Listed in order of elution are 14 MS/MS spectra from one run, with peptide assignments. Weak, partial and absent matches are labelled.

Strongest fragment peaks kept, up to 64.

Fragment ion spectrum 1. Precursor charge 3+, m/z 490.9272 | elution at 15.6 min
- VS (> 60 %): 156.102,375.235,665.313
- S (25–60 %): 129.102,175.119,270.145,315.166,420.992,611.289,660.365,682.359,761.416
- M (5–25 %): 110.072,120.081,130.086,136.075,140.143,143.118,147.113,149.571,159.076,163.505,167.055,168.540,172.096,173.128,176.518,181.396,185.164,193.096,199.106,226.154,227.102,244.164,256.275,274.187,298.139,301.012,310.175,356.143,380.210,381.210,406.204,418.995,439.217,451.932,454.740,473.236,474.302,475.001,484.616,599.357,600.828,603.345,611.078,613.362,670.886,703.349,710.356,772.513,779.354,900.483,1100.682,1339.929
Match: NRPEGGVTGEK(lac)VR - 90%
Calculated monoisotopic mass: 1469.7587 Da
Fragment matches:
* 175.119 = y1
* 274.187 = y2
* 315.166 = internal GGVT
* 381.210 = y6++
* 406.204 = b8++
* 474.302 = y3
* 603.345 = y4
* 611.289 = b6
* 660.365 = y5
* 682.359 = a7
* 710.356 = b7
* 761.416 = y6
* 900.483 = y8-NH3

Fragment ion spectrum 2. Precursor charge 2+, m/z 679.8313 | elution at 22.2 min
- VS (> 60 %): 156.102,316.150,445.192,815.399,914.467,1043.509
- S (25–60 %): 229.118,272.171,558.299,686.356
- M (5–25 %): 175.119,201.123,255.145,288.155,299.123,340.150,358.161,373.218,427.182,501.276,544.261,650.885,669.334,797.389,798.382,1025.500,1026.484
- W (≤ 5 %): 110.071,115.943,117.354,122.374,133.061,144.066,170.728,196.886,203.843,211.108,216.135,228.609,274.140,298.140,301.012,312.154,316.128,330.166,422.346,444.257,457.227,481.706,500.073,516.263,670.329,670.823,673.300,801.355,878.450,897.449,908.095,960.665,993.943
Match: DK(lac)EVEQGGATPR - 90%
Calculated monoisotopic mass: 1357.6474 Da
Fragment matches:
* 175.119 = y1
* 201.123 = internal EV-CO
* 211.108 = internal EV-H2O
* 229.118 = internal EV
* 255.145 = y2-NH3
* 272.171 = y2
* 288.155 = a2
* 298.140 = b2-H2O
* 299.123 = b2-NH3
* 312.154 = internal K(lac)E-H2O
* 316.150 = b2
* 330.166 = internal K(lac)E
* 340.150 = internal EVE-H2O
* 358.161 = internal EVE
* 373.218 = y3
* 427.182 = b3-H2O
* 444.257 = y4
* 445.192 = b3
* 501.276 = y5
* 516.263 = a4
* 544.261 = b4
* 558.299 = y6
* 669.334 = y7-NH3
* 670.823 = parent-H2O++
* 673.300 = b5
* 686.356 = y7
* 797.389 = y8-H2O
* 801.355 = b6
* 815.399 = y8
* 914.467 = y9
* 1025.500 = y10-H2O
* 1026.484 = y10-NH3
* 1043.509 = y10

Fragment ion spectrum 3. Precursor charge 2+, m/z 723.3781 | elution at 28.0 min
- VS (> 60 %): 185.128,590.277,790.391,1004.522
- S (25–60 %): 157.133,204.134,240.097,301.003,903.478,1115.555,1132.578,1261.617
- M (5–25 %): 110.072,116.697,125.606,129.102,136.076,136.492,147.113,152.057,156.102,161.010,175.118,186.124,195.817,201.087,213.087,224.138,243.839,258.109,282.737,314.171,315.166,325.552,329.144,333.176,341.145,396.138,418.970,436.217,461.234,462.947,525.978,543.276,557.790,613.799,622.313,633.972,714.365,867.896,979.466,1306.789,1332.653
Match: LAEQTLK(lac)EQEGK - 90%
Calculated monoisotopic mass: 1444.7409 Da
Fragment matches:
* 129.102 = y1-H2O
* 147.113 = y1
* 157.133 = a2
* 185.128 = b2
* 186.124 = y2-H2O
* 201.087 = internal AE
* 204.134 = y2
* 240.097 = internal EQ-H2O
* 258.109 = internal EQ
* 314.171 = b3
* 315.166 = y3-H2O
* 329.144 = internal AEQ
* 333.176 = y3
* 461.234 = y4
* 543.276 = b5
* 557.790 = y9-H2O++
* 590.277 = y5
* 622.313 = y10-H2O++
* 714.365 = parent-H2O++
* 790.391 = y6
* 903.478 = y7
* 1004.522 = y8
* 1115.555 = y9-NH3
* 1132.578 = y9
* 1261.617 = y10
* 1332.653 = y11

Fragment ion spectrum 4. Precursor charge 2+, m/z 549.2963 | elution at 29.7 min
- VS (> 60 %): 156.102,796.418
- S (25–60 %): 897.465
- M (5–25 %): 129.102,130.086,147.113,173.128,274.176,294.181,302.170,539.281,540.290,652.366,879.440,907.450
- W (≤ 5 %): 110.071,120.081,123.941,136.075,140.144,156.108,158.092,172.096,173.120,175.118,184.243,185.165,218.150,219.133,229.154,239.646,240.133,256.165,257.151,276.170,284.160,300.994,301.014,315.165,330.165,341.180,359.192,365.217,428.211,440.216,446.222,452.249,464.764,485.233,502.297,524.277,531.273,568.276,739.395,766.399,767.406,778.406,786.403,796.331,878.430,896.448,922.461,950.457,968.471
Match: K(lac)TGSISSAFK - 90%
Calculated monoisotopic mass: 1096.5764 Da
Fragment matches:
* 120.081 = imm F
* 129.102 = y1-H2O
* 130.086 = y1-NH3
* 147.113 = y1
* 173.128 = a1
* 274.176 = a2
* 276.170 = y2-H2O
* 284.160 = b2-H2O
* 294.181 = y2
* 302.170 = b2
* 341.180 = b3-H2O
* 359.192 = b3
* 365.217 = y3
* 428.211 = b4-H2O
* 446.222 = b4
* 452.249 = y4
* 539.281 = y5
* 540.290 = parent-H2O++
* 652.366 = y6
* 739.395 = y7
* 778.406 = y8-H2O
* 786.403 = b8-H2O
* 796.418 = y8
* 897.465 = y9

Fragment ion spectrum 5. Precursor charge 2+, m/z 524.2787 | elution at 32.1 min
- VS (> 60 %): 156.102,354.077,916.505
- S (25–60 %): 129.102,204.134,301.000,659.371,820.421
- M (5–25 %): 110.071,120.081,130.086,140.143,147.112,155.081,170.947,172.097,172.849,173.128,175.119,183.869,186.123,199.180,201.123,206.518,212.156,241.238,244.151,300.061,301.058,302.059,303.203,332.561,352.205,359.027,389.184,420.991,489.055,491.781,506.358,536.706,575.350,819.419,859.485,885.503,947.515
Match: MGK(lac)DQLVGK - 90%
Calculated monoisotopic mass: 1046.5430 Da
Fragment matches:
* 129.102 = y1-H2O
* 130.086 = y1-NH3
* 147.112 = y1
* 186.123 = y2-H2O
* 204.134 = y2
* 303.203 = y3
* 389.184 = b3
* 659.371 = y6
* 859.485 = y7
* 916.505 = y8

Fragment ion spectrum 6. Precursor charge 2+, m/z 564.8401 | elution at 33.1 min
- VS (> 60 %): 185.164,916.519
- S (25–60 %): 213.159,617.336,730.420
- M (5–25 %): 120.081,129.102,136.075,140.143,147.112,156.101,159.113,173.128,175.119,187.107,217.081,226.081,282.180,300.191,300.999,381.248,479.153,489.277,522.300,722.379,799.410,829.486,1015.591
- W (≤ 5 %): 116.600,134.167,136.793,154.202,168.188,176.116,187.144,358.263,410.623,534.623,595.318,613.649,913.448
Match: LVSVIQNK(lac)R - 90%
Calculated monoisotopic mass: 1127.6663 Da
Fragment matches:
* 159.113 = internal VS-CO
* 175.119 = y1
* 185.164 = a2
* 187.107 = internal VS
* 213.159 = b2
* 282.180 = b3-H2O
* 300.191 = b3
* 381.248 = b4-H2O
* 489.277 = y3
* 617.336 = y4
* 730.420 = y5
* 829.486 = y6
* 916.519 = y7
* 1015.591 = y8

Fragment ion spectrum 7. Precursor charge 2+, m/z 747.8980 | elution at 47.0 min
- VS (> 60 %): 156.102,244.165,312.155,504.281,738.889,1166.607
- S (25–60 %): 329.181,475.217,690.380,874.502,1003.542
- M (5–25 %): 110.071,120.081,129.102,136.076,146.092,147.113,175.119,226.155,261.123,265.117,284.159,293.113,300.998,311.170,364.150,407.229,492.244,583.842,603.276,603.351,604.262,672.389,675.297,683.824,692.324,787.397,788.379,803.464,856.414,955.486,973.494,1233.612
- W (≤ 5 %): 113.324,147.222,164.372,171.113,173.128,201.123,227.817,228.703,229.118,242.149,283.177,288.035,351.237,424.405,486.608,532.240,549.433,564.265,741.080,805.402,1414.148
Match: QK(lac)YEAISVPYPK - 90%
Calculated monoisotopic mass: 1493.7766 Da
Fragment matches:
* 129.102 = y1-H2O
* 136.076 = imm Y
* 147.113 = y1
* 173.128 = internal IS-CO
* 201.123 = internal IS
* 226.155 = y2-H2O
* 244.165 = y2
* 261.123 = internal PY
* 265.117 = internal YE-CO
* 284.159 = internal SVP
* 293.113 = internal YE
* 311.170 = b2-H2O
* 312.155 = b2-NH3
* 329.181 = b2
* 364.150 = internal YEA
* 407.229 = y3
* 475.217 = b3-NH3
* 492.244 = b3
* 504.281 = y4
* 564.265 = internal K(lac)YEA
* 603.276 = b4-H2O
* 603.351 = y5
* 604.262 = b4-NH3
* 675.297 = b5-NH3
* 690.380 = y6
* 692.324 = b5
* 738.889 = parent-H2O++
* 787.397 = b6-H2O
* 788.379 = b6-NH3
* 803.464 = y7
* 805.402 = b6
* 874.502 = y8
* 973.494 = b8-H2O
* 1003.542 = y9
* 1166.607 = y10
* 1233.612 = b10-H2O

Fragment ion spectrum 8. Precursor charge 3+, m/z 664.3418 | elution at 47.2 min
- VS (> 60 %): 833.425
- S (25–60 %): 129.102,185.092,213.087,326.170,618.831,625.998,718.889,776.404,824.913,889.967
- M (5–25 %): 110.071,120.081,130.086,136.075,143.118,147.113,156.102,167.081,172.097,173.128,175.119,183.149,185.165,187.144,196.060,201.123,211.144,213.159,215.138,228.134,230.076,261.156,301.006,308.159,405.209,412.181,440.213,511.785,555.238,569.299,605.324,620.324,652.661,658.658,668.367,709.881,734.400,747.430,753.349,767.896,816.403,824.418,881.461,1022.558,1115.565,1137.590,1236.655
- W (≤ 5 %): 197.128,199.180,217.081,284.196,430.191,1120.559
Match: DPLNDTVVDQFK(hib)KGSNK - 50%; DPLNDTVVDQFKK(hib)GSNK - 40%
Fragment matches for the first candidate:
* 120.081 = imm F
* 129.102 = y1-H2O
* 130.086 = y1-NH3
* 147.113 = y1
* 173.128 = internal TV-CO
* 183.149 = internal PL-CO
* 185.092 = a2
* 201.123 = internal TV
* 211.144 = internal PL
* 213.087 = b2
* 217.081 = internal DT
* 228.134 = internal LN
* 230.076 = internal ND
* 261.156 = y2
* 308.159 = b3-H2O
* 326.170 = b3
* 405.209 = y4
* 430.191 = internal NDTV
* 440.213 = b4
* 511.785 = y8++
* 555.238 = b5
* 569.299 = y9++
* 618.831 = y10++
* 625.998 = y16+++
* 658.658 = parent-NH3+++
* 668.367 = y11++
* 709.881 = y12-H2O++
* 718.889 = y12++
* 747.430 = y6
* 767.896 = y13-NH3++
* 776.404 = y13++
* 824.418 = y14-H2O++
* 824.913 = y14-NH3++
* 833.425 = y14++
* 881.461 = y15-NH3++
* 889.967 = y15++
* 1022.558 = y8
* 1120.559 = y9-NH3
* 1137.590 = y9
* 1236.655 = y10

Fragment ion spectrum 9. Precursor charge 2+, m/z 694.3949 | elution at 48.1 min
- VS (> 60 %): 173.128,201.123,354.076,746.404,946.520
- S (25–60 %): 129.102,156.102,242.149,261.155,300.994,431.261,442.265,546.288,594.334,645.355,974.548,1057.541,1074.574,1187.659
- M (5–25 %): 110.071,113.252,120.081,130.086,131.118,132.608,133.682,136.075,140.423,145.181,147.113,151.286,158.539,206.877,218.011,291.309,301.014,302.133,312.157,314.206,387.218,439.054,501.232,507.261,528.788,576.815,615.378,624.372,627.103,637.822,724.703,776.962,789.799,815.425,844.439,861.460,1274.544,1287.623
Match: SILQK(lac)TVDGLNK - 90%
Calculated monoisotopic mass: 1386.7718 Da
Fragment matches:
* 129.102 = y1-H2O
* 130.086 = y1-NH3
* 147.113 = y1
* 173.128 = a2
* 201.123 = b2
* 242.149 = internal LQ
* 261.155 = y2
* 314.206 = b3
* 431.261 = y4
* 442.265 = b4
* 528.788 = y9-H2O++
* 546.288 = y5
* 594.334 = y10++
* 624.372 = b5-H2O
* 645.355 = y6
* 746.404 = y7
* 946.520 = y8
* 1057.541 = y9-NH3
* 1074.574 = y9
* 1187.659 = y10

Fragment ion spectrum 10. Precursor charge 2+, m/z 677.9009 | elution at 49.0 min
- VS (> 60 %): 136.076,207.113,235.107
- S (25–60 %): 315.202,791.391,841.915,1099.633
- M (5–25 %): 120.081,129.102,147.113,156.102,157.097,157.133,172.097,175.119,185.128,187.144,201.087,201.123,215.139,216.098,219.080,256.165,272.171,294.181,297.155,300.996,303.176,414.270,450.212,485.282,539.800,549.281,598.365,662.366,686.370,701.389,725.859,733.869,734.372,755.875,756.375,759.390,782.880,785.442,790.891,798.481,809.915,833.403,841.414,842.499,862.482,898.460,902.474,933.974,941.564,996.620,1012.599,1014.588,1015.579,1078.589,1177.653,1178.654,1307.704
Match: GVVSAVDK(lac)IVPAK - 90%
Calculated monoisotopic mass: 1353.7868 Da
Fragment matches:
* 129.102 = a2
* 147.113 = y1
* 157.097 = b2
* 201.123 = y2-NH3
* 256.165 = b3
* 315.202 = y3
* 414.270 = y4
* 842.499 = y7
* 941.564 = y8
* 1012.599 = y9
* 1099.633 = y10

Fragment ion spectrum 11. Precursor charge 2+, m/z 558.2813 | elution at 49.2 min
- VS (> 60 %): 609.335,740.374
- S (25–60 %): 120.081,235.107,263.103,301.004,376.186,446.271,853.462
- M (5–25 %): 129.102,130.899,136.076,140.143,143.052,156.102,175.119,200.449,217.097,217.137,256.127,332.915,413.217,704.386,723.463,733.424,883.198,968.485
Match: FDLMYGK(hib)R - 90%
Calculated monoisotopic mass: 1114.5481 Da
Fragment matches:
* 120.081 = imm F
* 136.076 = imm Y
* 175.119 = y1
* 235.107 = a2
* 263.103 = b2
* 376.186 = b3
* 446.271 = y3
* 609.335 = y4
* 740.374 = y5
* 853.462 = y6
* 968.485 = y7

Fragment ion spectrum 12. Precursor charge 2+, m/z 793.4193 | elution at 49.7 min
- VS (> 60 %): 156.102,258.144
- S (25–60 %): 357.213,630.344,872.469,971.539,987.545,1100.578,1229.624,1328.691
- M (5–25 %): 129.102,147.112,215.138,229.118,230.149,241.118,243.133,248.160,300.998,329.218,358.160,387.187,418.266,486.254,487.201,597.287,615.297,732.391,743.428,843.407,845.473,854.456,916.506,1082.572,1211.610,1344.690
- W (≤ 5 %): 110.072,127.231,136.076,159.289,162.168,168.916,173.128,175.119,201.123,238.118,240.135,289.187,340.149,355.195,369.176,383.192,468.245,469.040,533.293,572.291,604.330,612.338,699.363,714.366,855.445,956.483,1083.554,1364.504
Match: GK(lac)VEEVELPDGITK - 90%
Calculated monoisotopic mass: 1584.8247 Da
Fragment matches:
* 129.102 = y1-H2O
* 147.112 = y1
* 201.123 = internal VE-CO
* 215.138 = internal IT
* 229.118 = internal VE
* 230.149 = a2
* 240.135 = b2-H2O
* 241.118 = b2-NH3
* 243.133 = internal EL
* 248.160 = y2
* 258.144 = b2
* 329.218 = a3
* 340.149 = internal VEE-H2O
* 357.213 = b3
* 358.160 = internal VEE
* 383.192 = internal LPDG
* 387.187 = internal DGIT
* 418.266 = y4
* 468.245 = b4-H2O
* 486.254 = b4
* 487.201 = internal EEVE
* 533.293 = y5
* 597.287 = b5-H2O
* 612.338 = y6-H2O
* 615.297 = b5
* 630.344 = y6
* 714.366 = b6
* 743.428 = y7
* 843.407 = b7
* 854.456 = y8-H2O
* 855.445 = y8-NH3
* 872.469 = y8
* 956.483 = b8
* 971.539 = y9
* 1082.572 = y10-H2O
* 1083.554 = y10-NH3
* 1100.578 = y10
* 1211.610 = y11-H2O
* 1229.624 = y11
* 1328.691 = y12

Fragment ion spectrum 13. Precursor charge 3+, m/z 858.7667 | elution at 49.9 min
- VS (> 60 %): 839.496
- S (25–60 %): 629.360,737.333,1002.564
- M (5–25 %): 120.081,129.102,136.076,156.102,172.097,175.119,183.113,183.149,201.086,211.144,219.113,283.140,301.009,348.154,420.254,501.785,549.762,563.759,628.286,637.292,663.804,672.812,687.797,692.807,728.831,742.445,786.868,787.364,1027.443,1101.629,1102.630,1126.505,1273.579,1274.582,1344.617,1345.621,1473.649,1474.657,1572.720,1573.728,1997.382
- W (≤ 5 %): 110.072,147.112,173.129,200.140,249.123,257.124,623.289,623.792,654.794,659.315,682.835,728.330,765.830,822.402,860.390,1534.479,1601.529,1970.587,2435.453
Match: AGQAK(hib)SHSGDVFAEVYPLPANTVK isolated at M+2 - 20%; AGQ(deam)AK(hib)SHSGDVFAEVYPLPANTVK isolated at M+1 - 15%; something unlisted - 65%
Fragment matches for the first candidate:
* 110.072 = imm H
* 120.081 = imm F
* 129.102 = y1-H2O
* 136.076 = imm Y
* 147.112 = y1
* 257.124 = b3
* 283.140 = internal PAN
* 348.154 = internal FAE
* 420.254 = y8++
* 501.785 = y9++
* 629.360 = y6
* 742.445 = y7
* 839.496 = y8
* 1002.564 = y9
* 1101.629 = y10
* 1102.630 = y10 M+1

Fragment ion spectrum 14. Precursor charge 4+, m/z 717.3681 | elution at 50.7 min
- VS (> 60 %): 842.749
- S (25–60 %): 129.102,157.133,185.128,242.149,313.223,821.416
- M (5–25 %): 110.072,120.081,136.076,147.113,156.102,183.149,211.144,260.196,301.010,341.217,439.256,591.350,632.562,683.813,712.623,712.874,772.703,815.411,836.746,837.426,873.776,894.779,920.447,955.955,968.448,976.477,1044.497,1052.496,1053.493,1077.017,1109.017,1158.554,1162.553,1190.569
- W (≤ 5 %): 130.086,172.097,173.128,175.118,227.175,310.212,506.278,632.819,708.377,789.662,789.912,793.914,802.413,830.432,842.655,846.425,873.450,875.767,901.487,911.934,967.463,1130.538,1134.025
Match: ALGVPLVEHQTDLMK(lac)GEHM(ox)TPAYLK - 65%; something unlisted - 35%
Fragment matches:
* 110.072 = imm H
* 129.102 = y1-H2O
* 130.086 = y1-NH3
* 136.076 = imm Y
* 147.113 = y1
* 157.133 = a2
* 183.149 = internal PL-CO
* 185.128 = b2
* 211.144 = internal PL
* 242.149 = b3
* 260.196 = y2
* 310.212 = internal VPL
* 313.223 = a4
* 341.217 = b4
* 439.256 = internal PLVE
* 591.350 = y5
* 772.703 = y19+++
* 821.416 = y7-H2O
* 842.749 = y21+++
* 875.767 = y22+++
* 894.779 = y23+++
* 911.934 = y15++
* 1044.497 = y17++
* 1077.017 = y18-CH4SO++
* 1109.017 = y18++
* 1158.554 = y19++
* 1162.553 = y10

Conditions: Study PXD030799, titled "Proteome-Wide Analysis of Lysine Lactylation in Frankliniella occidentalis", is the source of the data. Sampled organism(s): Frankliniella sp. BIOUG14947-G11. Whole thrips ground in liquid nitrogen, urea lysis, TCA precipitation, trypsin digestion, anti-L-lactyllysine antibody immunoaffinity enrichment; nanoLC reversed-phase C18, 60 min gradient, Orbitrap data-dependent MS/MS (HCD). Experimental condition: material: whole insect; extract: anti-lactyllysine immunoaffinity enrichment. Protease for the digest: trypsin. Run on Q Exactive HF, fragmented with HCD.